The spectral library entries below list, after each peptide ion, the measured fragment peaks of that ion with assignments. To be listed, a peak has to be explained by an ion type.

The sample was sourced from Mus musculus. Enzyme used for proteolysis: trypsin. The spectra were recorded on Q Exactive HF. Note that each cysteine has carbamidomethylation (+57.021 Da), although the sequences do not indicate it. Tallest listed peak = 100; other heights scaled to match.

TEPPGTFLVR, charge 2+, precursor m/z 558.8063
102.056	2 (imm. E)
120.081	7 (imm. F)
175.119	11 (y1)
203.103	17 (a2)
231.097	13 (b2)
386.228	6 (y7-H2O²⁺)
395.234	27 (y7²⁺)
443.761	100 (y8²⁺)
534.339	1 (y4)
692.409	10 (y6)
789.461	38 (y7)
886.514	23 (y8)
Match probability: 0.99